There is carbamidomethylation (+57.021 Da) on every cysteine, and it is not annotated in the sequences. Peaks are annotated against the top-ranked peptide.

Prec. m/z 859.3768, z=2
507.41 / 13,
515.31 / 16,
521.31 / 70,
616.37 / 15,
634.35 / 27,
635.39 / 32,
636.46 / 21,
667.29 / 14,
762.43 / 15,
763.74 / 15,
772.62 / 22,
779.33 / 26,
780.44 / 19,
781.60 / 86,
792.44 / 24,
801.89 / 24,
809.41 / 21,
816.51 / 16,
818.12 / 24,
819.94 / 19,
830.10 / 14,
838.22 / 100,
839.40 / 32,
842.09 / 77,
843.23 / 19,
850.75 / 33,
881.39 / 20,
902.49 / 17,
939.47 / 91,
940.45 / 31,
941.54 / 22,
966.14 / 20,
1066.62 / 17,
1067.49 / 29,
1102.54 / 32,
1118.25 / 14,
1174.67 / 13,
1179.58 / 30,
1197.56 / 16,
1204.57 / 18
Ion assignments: [(521.31, "y4"), (634.35, "y5 +L"), (939.47, "y8 +TGF"), (1102.54, "y9 +Y"), (515.31, "b5"), (779.33, "b7 +TY"), (1197.56, "b11"), (1067.49, "b10-NH3"), (1179.58, "b11-H2O"), (616.37, "b6 or y5-H2O"), (781.60, "y13^2+ or y6"), (850.75, "precursor-H2O^2+"), (940.45, "y8 isotope")]
Peptide matches:
1. GVNEDTYTGFLDCAR	0.99
Modified residues: only the fixed ones
Elemental formula: C72H108N20O27S
Matched intensity: 43%
Cleavages seen: 5 of 14
Protein: Solute carrier family 25 member 22 (SLC25A22, A0A8P0PP22)
Measured neutral mass: 1716.739 Da
Order taken from the database: G1-D5, T8-F10, D12-R15

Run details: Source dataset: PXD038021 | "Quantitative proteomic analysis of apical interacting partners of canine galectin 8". The sample material stems from Canis lupus familiaris. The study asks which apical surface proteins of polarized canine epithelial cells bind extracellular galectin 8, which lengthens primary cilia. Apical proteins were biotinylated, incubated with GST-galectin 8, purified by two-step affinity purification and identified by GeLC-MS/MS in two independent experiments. Proteins were subjected to digestion with trypsin. How were the spectra acquired? On LTQ Orbitrap Elite, using CID. Fragment masses are of low resolution, good to about 0.5 m/z.